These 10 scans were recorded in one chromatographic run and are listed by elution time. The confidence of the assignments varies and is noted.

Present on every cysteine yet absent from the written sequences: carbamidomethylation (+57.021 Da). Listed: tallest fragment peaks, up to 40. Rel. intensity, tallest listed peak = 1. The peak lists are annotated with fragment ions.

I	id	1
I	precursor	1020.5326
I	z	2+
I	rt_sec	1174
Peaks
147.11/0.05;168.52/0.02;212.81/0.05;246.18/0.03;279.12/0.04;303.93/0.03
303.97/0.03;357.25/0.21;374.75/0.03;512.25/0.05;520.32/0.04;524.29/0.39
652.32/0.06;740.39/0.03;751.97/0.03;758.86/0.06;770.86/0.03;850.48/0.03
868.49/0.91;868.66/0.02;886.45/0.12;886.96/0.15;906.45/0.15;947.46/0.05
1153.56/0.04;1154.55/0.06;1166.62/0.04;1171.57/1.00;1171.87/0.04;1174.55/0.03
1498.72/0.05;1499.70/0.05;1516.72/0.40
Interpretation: no confident match
Neutral mass: 2039.051 Da

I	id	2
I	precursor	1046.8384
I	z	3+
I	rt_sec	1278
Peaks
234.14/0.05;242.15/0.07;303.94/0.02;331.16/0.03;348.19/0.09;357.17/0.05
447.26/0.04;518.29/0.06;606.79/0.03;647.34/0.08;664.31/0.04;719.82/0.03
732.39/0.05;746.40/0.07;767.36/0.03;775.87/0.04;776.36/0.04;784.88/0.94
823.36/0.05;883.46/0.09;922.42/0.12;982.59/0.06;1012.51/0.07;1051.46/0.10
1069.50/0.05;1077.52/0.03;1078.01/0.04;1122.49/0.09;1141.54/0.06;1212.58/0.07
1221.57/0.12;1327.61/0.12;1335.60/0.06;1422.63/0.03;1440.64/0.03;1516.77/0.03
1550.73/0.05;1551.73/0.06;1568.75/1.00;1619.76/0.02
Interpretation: unknown
Neutral mass: 3137.493 Da

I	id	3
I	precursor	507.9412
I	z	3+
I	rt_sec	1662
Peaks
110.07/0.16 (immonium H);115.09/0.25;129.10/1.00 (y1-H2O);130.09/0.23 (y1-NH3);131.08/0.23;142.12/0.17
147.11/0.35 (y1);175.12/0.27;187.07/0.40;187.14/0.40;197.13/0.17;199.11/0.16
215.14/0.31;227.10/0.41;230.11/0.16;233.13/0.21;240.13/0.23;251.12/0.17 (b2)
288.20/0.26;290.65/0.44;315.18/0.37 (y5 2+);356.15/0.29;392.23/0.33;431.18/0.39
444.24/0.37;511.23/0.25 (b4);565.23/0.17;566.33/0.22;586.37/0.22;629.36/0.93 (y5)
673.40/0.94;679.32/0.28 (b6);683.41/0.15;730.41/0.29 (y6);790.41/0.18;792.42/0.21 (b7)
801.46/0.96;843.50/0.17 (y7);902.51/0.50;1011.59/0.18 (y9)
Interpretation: PH[+15.9949]PYPALTPEQKK
Probability correct: 0.50
Lower-ranked matches: P[+15.9949]HPYPALTPEQKK, probability 0.20
Neutral mass: 1520.802 Da

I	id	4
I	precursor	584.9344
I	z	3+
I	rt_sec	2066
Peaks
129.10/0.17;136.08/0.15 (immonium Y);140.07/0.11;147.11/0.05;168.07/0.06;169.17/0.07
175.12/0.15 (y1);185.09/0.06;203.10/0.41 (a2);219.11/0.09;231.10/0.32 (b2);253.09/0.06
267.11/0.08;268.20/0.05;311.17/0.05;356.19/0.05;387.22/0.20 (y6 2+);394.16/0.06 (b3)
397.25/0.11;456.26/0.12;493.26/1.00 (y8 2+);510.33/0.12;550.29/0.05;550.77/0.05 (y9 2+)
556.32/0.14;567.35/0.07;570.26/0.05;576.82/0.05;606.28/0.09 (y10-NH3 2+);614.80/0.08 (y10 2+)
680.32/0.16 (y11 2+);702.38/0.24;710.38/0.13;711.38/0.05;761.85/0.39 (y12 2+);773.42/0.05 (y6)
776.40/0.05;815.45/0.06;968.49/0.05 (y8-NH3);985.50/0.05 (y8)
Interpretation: TEYMQDPDEEALRR
Probability correct: 0.99
Molecular formula: C72H113N21O28S; Precursor mass error: +1.7 ppm; Matched intensity: 60%; Neutral mass: 1751.781 Da; Termini: one end was not made by the enzyme; Order not fixed by the main ion series: T1-E2, P7-D8, E9-R13

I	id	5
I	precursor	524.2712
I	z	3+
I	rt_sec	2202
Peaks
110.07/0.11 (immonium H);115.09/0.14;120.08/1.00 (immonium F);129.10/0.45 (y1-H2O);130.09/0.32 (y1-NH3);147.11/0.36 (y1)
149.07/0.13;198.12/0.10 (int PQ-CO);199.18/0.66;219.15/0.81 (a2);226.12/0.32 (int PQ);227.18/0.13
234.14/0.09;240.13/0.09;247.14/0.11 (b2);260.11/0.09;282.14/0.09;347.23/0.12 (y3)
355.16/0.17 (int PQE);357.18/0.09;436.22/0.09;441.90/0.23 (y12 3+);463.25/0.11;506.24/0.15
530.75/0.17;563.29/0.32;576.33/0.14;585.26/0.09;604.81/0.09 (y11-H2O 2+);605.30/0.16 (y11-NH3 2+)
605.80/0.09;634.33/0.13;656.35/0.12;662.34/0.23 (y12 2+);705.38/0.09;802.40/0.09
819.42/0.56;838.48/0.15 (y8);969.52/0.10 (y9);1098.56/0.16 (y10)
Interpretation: FVPQEMGPHTVTVK via the M+1 peak
Probability correct: 0.85
Molecular formula: C71H112N18O20S; Matched intensity: 58%; Neutral mass: 1569.792 Da (M+1 peak); Order not fixed by the main ion series: F1-V2, P3-Q4, G7-V11, T12-V13

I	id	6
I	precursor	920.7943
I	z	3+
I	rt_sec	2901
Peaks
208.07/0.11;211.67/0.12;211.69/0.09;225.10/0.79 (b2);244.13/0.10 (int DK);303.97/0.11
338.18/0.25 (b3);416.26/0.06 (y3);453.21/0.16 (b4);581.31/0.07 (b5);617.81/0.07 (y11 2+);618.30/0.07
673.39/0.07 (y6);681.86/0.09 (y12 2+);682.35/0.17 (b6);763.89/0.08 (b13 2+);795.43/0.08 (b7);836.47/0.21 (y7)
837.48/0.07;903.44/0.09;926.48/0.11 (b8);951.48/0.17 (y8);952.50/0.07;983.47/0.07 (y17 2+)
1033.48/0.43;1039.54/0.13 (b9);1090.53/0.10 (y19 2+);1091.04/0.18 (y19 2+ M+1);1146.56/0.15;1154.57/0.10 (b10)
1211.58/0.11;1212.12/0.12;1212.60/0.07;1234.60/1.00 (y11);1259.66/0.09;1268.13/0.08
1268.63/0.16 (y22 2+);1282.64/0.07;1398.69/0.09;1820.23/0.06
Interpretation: SHIDKTLMLN[+0.9840]EDKPADDYSAVLQR
Probability correct: 0.80
Neutral mass: 2759.361 Da

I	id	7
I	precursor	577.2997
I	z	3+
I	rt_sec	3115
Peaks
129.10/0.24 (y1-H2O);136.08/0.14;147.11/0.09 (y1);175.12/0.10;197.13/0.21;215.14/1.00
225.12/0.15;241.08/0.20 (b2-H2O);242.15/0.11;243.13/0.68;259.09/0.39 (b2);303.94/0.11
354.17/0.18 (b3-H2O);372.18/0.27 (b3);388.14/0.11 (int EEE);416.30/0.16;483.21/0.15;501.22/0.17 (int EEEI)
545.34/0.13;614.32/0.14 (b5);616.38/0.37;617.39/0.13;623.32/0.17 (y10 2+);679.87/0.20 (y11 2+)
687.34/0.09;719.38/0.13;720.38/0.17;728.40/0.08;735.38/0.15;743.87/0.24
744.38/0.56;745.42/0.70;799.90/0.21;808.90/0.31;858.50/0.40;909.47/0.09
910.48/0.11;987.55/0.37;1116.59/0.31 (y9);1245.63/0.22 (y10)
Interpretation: EQ[+0.9840]LLEREEEIAELK
Probability correct: 0.85
Molecular formula: C74H124N18O29; Precursor mass error: -0.5 ppm; Matched intensity: 28%; Neutral mass: 1728.877 Da; Order not fixed by the main ion series: E1-Q2, R6-L13

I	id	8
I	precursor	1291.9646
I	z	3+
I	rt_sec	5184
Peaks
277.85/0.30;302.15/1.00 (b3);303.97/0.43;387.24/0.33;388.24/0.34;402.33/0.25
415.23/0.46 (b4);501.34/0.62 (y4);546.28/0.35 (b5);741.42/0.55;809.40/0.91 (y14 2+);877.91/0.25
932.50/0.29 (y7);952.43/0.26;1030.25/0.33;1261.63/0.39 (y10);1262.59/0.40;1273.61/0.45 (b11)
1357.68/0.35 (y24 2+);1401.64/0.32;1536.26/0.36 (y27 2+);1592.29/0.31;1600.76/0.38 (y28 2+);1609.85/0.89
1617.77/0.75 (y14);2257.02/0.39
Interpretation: MVALMQEKNDLQLQ[+0.9840]VQAEADGLADAEERCDQLIK
Probability correct: 0.30
Lower-ranked matches: MVALMQEKNDLQLQVQ[+0.9840]AEADGLADAEERCDQLIK, probability 0.30; MVALMQEKNDLQ[+0.9840]LQVQAEADGLADAEERCDQLIK, probability 0.20
Neutral mass: 3872.872 Da

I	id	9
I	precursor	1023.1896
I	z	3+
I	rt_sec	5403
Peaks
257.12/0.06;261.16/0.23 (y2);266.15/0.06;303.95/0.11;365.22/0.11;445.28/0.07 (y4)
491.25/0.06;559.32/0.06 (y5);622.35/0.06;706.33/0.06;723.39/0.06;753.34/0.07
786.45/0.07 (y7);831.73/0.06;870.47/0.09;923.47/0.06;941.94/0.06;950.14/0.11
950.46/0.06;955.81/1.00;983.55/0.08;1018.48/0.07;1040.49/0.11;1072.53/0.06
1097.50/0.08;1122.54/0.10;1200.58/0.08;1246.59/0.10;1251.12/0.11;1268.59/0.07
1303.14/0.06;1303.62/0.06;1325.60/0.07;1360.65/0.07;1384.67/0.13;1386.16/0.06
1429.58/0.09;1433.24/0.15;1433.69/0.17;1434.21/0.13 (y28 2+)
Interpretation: TVPPAVPGVTFLSGGQSEEEAS[+27.9949]INLNAINK
Probability correct: 0.10
Lower-ranked matches: TVPPAVPGVTFLSGGQS[+27.9949]EEEASINLNAINK, probability 0.10; TVPPAVPGVTFLS[+27.9949]GGQSEEEASINLNAINK, probability 0.10
Neutral mass: 3066.547 Da

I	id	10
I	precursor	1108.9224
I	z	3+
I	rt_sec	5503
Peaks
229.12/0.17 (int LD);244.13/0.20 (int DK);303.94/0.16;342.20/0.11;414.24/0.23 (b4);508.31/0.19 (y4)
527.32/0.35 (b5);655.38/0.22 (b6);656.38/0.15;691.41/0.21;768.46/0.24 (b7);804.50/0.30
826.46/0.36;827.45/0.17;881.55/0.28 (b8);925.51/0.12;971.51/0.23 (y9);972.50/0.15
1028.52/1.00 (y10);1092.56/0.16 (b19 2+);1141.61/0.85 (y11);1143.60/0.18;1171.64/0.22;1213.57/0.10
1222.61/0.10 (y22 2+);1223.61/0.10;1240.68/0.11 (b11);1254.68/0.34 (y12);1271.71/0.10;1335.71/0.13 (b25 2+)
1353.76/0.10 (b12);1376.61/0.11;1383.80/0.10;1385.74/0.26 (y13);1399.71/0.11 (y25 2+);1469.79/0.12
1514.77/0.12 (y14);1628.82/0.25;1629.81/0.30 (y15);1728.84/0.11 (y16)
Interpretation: VADKIQLINNMLDKVN[+0.9840]EMIIGGGMAFTFLK
Probability correct: 0.80
Neutral mass: 3323.745 Da

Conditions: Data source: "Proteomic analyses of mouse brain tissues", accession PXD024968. Sample origin: Mus musculus. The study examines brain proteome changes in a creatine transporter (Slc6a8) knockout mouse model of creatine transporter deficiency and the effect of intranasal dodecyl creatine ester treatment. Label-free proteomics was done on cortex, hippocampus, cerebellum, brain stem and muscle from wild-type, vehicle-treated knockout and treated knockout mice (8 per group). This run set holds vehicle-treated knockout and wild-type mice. enzyme=trypsin. MS instrument: Q Exactive HF | fragmentation: HCD.